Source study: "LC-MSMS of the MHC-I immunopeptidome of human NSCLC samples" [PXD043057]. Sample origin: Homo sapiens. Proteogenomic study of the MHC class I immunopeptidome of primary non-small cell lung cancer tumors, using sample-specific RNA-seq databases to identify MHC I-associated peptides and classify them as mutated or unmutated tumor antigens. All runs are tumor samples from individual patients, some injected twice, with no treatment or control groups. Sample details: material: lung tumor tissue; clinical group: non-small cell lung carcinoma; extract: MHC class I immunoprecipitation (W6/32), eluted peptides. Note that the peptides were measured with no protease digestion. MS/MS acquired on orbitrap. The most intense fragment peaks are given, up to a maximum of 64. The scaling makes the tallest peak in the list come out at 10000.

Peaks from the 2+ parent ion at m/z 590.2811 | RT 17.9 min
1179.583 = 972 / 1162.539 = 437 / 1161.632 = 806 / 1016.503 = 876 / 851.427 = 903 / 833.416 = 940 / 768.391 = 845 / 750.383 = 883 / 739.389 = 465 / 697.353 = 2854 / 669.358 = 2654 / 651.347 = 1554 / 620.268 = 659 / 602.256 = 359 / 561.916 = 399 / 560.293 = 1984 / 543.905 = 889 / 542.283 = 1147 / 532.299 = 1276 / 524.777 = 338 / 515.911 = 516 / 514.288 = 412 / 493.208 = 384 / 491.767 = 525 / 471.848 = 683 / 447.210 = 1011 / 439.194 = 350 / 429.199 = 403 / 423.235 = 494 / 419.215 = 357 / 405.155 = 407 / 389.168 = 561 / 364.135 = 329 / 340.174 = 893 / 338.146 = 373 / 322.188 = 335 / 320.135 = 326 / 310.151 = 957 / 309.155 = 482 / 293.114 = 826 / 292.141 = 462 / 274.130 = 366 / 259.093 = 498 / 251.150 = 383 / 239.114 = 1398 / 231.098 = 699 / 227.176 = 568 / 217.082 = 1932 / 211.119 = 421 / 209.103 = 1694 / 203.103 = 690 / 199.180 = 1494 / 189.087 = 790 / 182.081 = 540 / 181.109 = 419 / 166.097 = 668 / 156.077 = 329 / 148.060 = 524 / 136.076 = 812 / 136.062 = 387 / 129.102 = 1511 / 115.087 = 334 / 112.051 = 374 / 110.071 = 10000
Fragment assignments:
110.07: imm(H)
136.08: imm(Y)
181.11: int AH-CO
182.08: y1
203.10: int TE-CO
209.10: int AH
211.12: a2
231.10: int TE
239.11: b2
251.15: int HI
292.14: b3-H2O
293.11: y2-H2O
310.15: b3
322.19: int AHI
340.17: b6-H2O 2+
419.22: a4
423.24: int TAHI
429.20: b4-H2O
439.19: int HATE
447.21: b4
532.30: a5
542.28: b5-H2O
560.29: b5
602.26: y5-H2O
620.27: y5
669.36: a6
697.35: b6
750.38: b7-H2O
768.39: b7
851.43: b8-H2O
Peptide matches:
  HTAHIHATEY	0.99
PTMs: none; Formula: C52H74N16O16; Mass error: +0.7 ppm; Cleavages seen: 7 of 9; Protein match: Lymphocyte transmembrane adapter 1 (LAX1, Q8IWV1); Position in protein: 141-150; Protein's organism: Homo sapiens